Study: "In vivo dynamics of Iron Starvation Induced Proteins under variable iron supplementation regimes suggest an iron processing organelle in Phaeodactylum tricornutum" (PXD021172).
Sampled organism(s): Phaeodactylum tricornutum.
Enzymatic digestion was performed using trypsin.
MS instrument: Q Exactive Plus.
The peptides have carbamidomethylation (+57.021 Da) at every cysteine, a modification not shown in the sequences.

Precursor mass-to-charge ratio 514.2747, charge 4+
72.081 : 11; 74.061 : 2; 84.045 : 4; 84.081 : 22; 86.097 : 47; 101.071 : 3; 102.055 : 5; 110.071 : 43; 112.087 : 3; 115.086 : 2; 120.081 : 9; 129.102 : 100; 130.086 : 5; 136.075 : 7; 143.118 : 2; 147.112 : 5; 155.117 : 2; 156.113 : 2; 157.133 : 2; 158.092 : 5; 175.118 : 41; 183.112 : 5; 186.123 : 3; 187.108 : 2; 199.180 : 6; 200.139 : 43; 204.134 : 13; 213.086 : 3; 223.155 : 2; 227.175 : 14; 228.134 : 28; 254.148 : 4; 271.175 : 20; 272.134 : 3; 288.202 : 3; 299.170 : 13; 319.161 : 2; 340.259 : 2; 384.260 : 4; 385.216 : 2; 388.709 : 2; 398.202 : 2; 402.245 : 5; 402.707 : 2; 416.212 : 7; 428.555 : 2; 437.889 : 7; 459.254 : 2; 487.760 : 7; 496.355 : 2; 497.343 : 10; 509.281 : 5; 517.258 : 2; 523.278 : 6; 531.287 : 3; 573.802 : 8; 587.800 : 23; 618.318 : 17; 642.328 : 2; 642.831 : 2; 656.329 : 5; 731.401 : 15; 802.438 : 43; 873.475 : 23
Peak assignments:
- 147.112: y1 +K
- 74.061: y1^2
- 204.134: y2 +G
- 319.161: y3 +D
- 416.212: y4 +P
- 517.258: y5 +T
- 402.707: b7^2
- 459.254: b8^2 +L
- 487.760: b9^2 +G
- 523.278: b10^2 +A
- 587.800: b11^2 +E
- 656.329: b12^2 +H
- 437.889: b12^3
- 129.102: y1-H2O
- 130.086: y1-NH3
- 186.123: y2-H2O
- 187.108: y2-NH3
- 398.202: y4-H2O
- 84.045: immonium E-H2O
- 84.081: immonium K-NH3
- 86.097: immonium L/I
- 102.055: immonium E
- 110.071: immonium H
- 112.087: immonium R-NH3
- 120.081: immonium F
Sequences that fit:
1) RRTEGGFLGAEHILTPDGK - 99%
Mods: none
Matched intensity: 47%
Bond coverage: 11 of 18
Protein match: Aminomethyltransferase (GDCT, B7S451)
Residues: 310-328
Order taken from the database: R1-F7